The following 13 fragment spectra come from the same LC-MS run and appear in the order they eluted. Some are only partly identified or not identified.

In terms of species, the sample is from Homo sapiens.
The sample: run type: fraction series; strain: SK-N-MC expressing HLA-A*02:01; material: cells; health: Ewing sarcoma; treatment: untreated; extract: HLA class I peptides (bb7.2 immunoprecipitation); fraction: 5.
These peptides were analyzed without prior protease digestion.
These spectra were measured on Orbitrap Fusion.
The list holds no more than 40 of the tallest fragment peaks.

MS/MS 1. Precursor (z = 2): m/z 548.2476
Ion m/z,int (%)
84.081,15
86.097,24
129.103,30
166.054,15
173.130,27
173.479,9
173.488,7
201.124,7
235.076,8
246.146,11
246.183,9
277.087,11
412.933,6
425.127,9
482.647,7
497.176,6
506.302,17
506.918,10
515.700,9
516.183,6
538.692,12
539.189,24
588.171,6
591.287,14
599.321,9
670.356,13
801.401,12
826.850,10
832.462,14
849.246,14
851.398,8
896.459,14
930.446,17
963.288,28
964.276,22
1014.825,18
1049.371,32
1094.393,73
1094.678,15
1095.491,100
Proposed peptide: KQDGAVAMEM(+15.99)
Confidence: probable, 90%
Precursor mass error: +6.4 ppm; Protein match: Plasma membrane calcium-transporting ATPase 3 (ATP2B3, Q16720)
Fragment annotation: 1095.49 is precursor; 930.45 is b9; 166.05 is y1; 84.08 is immonium K-NH3; 670.36 is b7; 801.40 is b8; 277.09 is y2-H2O; 599.32 is b6; 497.18 is y4
Apparently also in the isolation window: TVM(+15.99)KDPYKV, 2+, precursor 548.79. Ions: 201.12 is b2; 246.18 is y2; 506.30 is y4; 591.29 is b5; 851.40 is b7; 896.46 is y7

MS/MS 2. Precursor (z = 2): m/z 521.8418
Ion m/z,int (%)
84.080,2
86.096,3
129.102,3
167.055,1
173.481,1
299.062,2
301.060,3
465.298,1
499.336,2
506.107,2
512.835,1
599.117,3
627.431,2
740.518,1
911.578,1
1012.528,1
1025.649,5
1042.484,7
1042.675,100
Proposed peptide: RLTKKLNGL
Confidence: probable, 90%
Precursor mass error: +3.1 ppm; Protein match: Prolyl endopeptidase-like (PREPL, Q4J6C6)
Fragment annotation: 1042.68 is precursor; 86.10 is immonium L/I; 627.43 is b5; 84.08 is immonium K-NH3; 499.34 is b4; 911.58 is b8; 512.84 is precursor-H2O^2+; 740.52 is b6

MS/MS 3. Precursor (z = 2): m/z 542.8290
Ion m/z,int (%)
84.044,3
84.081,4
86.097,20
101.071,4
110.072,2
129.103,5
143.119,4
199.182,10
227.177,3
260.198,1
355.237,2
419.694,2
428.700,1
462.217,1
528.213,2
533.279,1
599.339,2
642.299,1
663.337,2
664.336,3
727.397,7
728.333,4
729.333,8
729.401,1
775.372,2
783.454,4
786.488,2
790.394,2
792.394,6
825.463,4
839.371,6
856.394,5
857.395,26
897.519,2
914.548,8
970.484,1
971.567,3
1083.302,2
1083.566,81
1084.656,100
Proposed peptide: AVQERLQKL
Confidence: probable, 90%
Precursor mass error: +3.1 ppm; Protein match: DNA polymerase eta (POLH, Q9Y253)
Fragment annotation: 86.10 is immonium L/I; 914.55 is y7; 101.07 is immonium Q; 825.46 is b7; 143.12 is a2; 84.08 is immonium K-NH3; 84.04 is immonium E-H2O; 786.49 is y6; 897.52 is y7-NH3; 260.20 is y2

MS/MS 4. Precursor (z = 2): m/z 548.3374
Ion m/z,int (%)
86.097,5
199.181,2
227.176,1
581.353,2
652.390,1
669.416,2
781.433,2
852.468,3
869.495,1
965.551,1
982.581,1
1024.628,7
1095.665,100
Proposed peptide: ILAEAPRVRA
Confidence: probable, 90%
Precursor mass error: +3.8 ppm; Protein match: Collagen alpha-1(VII) chain (COL7A1, Q02388)
Fragment annotation: 1095.67 is precursor; 86.10 is immonium L/I; 852.47 is y8-NH3; 199.18 is a2; 669.42 is y6; 781.43 is y7-NH3; 581.35 is y5-NH3; 869.50 is y8; 652.39 is y6-NH3; 982.58 is y9; 965.55 is y9-NH3; 227.18 is b2

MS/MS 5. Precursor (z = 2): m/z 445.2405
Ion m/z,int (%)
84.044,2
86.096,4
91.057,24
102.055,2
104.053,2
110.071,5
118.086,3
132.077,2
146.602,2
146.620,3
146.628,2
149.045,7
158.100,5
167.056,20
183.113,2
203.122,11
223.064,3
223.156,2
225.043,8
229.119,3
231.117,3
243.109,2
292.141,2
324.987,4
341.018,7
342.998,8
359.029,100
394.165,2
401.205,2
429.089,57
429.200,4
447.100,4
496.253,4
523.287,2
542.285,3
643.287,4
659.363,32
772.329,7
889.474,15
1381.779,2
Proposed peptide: MVPGHHIV
Confidence: uncertain, 60%
Lower-ranked matches: none of these (uncertain, 40%)
Fragment annotation: 659.36 is y6; 889.47 is precursor; 203.12 is a2; 110.07 is immonium H; 86.10 is immonium L/I; 118.09 is y1; 231.12 is b2; 104.05 is immonium M
Apparently also in the isolation window: NQGPVM(+15.99)EV, 2+, precursor 445.21. Ions: 243.11 is b2; 394.17 is y3; 496.25 is b5; 643.29 is b6; 772.33 is b7

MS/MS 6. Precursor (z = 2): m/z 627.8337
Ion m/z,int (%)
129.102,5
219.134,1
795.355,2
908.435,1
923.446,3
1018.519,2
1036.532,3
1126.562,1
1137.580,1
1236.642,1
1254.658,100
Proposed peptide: KSYEDATKITV
Confidence: probable, 90%
Precursor mass error: +2.0 ppm; Protein match: Replication protein A 70 kDa DNA-binding subunit (RPA1, P27694)
Fragment annotation: 1254.66 is precursor; 1036.53 is b9; 923.45 is b8; 795.36 is b7; 1018.52 is b9-H2O; 219.13 is y2; 1137.58 is b10; 1126.56 is y10

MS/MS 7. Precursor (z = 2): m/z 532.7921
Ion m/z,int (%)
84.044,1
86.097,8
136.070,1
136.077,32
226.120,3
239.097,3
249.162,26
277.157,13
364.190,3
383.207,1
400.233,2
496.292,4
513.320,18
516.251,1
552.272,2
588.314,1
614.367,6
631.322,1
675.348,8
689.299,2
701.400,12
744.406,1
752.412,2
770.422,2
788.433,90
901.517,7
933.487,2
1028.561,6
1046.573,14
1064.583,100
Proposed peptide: YLSSTPQRL
Confidence: secure, 99%
Precursor mass error: +3.2 ppm; Protein match: Dolichyl-diphosphooligosaccharide--protein glycosyltransferase subunit DAD1 (DAD1, P61803)
Fragment annotation: 1064.58 is precursor; 788.43 is y7; 136.08 is immonium Y; 249.16 is a2; 513.32 is y4; 277.16 is b2; 701.40 is y6; 86.10 is immonium L/I; 901.52 is y8; 614.37 is y5; 496.29 is y4-NH3; 226.12 is int(PQ); 364.19 is b3; 770.42 is y7-H2O; 933.49 is b8; 552.27 is b5; 84.04 is immonium Q-NH3

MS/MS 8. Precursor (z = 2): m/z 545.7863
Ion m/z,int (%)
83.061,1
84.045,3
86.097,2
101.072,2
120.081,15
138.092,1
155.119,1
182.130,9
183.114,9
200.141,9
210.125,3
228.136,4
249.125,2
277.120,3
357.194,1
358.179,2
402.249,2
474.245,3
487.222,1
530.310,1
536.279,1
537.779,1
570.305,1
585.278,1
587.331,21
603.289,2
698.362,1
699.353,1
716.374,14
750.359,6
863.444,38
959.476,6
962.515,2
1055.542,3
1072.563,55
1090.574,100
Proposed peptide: QVFEGQNRI
Confidence: secure, 99%
Precursor mass error: +1.2 ppm; Protein match: Protein ERGIC-53 (LMAN1, P49257)
Fragment annotation: 1090.57 is precursor; 863.44 is y7; 587.33 is y5; 120.08 is immonium F; 716.37 is y6; 200.14 is a2; 959.48 is b8; 228.14 is b2; 210.13 is b2-H2O; 84.05 is immonium E-H2O; 962.52 is y8; 402.25 is y3; 101.07 is a1; 358.18 is b3-NH3; 86.10 is immonium L/I; 698.36 is y6-H2O; 530.31 is y4; 570.31 is y5-NH3; 487.22 is b4-NH3; 699.35 is y6-NH3; 357.19 is b3-H2O

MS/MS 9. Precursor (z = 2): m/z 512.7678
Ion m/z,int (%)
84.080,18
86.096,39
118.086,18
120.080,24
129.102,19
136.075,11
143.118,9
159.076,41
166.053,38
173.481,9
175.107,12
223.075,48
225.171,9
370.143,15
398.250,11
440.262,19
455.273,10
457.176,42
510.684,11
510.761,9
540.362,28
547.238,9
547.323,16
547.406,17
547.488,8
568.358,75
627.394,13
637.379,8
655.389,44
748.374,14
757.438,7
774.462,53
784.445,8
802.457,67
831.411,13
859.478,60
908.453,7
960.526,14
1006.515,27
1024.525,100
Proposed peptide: RLQGISFGM(+15.99)
Confidence: secure, 99%
Precursor mass error: +3.8 ppm; Protein match: DNA-directed RNA polymerase I subunit RPA1 (POLR1A, O95602)
Fragment annotation: 1024.53 is precursor; 568.36 is b5; 802.46 is b7; 859.48 is b8; 774.46 is a7; 223.08 is y2; 655.39 is b6; 457.18 is y4; 159.08 is y2-CH4SO; 86.10 is immonium L/I; 166.05 is y1; 540.36 is a5; 120.08 is immonium F; 370.14 is y3; 627.39 is a6; 398.25 is b3; 455.27 is b4; 784.45 is b7-H2O; 637.38 is b6-H2O

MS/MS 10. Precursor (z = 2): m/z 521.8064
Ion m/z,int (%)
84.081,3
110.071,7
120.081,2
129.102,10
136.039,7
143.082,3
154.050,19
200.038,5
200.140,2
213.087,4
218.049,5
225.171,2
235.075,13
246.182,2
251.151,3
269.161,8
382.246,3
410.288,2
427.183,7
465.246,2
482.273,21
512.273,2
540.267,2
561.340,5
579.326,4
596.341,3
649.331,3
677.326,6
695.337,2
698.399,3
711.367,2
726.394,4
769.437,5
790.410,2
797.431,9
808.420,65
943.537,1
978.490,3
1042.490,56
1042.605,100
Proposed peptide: RLPDPFAKV
Confidence: probable, 90%
Precursor mass error: +1.1 ppm; Protein match: E3 ubiquitin-protein ligase SMURF2 (SMURF2, Q9HAU4)
Fragment annotation: 1042.61 is precursor; 482.27 is b4; 797.43 is b7; 561.34 is y5; 769.44 is a7; 726.39 is b6; 579.33 is b5; 84.08 is immonium K-NH3; 698.40 is a6; 246.18 is y2; 120.08 is immonium F; 465.25 is b4-NH3
Apparently also in the isolation window: SM(+15.99)PDVDLHL, 2+, precursor 521.75. Ions: 235.08 is b2; 269.16 is y2; 382.25 is y3; 596.34 is y5; 711.37 is y6; 808.42 is y7

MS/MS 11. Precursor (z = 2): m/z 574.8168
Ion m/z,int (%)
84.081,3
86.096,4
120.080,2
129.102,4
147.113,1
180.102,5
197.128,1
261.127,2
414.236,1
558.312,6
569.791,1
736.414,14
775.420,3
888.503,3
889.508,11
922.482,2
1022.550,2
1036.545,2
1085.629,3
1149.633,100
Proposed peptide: LM(+15.99)LEEVTGLK
Confidence: probable, 90%
Precursor mass error: +2.8 ppm; Protein match: ATPase family gene 2 protein homolog A (AFG2A, Q8NB90)
Fragment annotation: 129.10 is y1-H2O; 86.10 is immonium L/I; 84.08 is immonium K-NH3; 775.42 is y7; 888.50 is y8; 261.13 is b2; 197.13 is b2-CH4SO; 147.11 is y1

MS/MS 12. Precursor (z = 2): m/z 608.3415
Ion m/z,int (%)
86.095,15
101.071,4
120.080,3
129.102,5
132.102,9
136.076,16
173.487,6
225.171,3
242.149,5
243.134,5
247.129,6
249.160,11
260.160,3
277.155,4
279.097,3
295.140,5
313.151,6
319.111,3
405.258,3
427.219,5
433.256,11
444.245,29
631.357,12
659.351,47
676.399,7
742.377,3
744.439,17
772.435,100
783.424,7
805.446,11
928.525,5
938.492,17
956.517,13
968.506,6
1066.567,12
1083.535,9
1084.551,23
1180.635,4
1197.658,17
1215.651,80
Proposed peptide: RLYPELPSQL
Confidence: secure, 99%
Precursor mass error: +2.1 ppm; Protein match: Ectopic P granules protein 5 homolog (EPG5, Q9HCE0)
Fragment annotation: 772.44 is b6; 659.35 is b5; 444.25 is y4; 744.44 is a6; 136.08 is immonium Y; 86.10 is immonium L/I; 956.52 is b8; 631.36 is a5; 1066.57 is b9-H2O; 249.16 is int(LY-CO); 433.26 is b3; 132.10 is y1; 783.42 is y7; 313.15 is int(PSQ); 243.13 is y2-NH3; 242.15 is y2-H2O; 928.53 is a8; 295.14 is int(PSQ-H2O); 427.22 is y4-NH3; 277.16 is int(LY); 101.07 is immonium Q; 260.16 is y2; 405.26 is a3
Apparently also in the isolation window: KLYTGLEYDL, 2+, precursor 607.82. Ions: 247.13 is y2; 676.40 is b6; 805.45 is b7; 968.51 is b8; 1083.54 is b9

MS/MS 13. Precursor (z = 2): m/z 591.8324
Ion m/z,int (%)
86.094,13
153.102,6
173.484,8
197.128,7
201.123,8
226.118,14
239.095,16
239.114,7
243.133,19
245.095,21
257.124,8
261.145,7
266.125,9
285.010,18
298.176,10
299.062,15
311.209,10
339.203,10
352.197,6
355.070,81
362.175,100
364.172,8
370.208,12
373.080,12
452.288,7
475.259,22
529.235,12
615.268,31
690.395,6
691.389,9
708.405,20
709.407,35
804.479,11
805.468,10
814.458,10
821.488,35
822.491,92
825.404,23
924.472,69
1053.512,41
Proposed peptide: QQLPAGILPM(+15.99)V
Confidence: probable, 90%
Precursor mass error: +2.0 ppm; Protein match: Double-stranded RNA-binding protein Staufen homolog 1 (STAU1, O95793)
Fragment annotation: 362.18 is y3; 821.49 is b8; 475.26 is y4; 708.41 is b7; 226.12 is int(PAG); 86.09 is immonium L/I; 370.21 is b3; 298.18 is y3-CH4SO; 339.20 is int(QLP); 201.12 is y2-CH4SO; 257.12 is b2; 239.11 is b2-H2O; 452.29 is int(PAGIL); 352.20 is b3-H2O; 690.40 is b7-H2O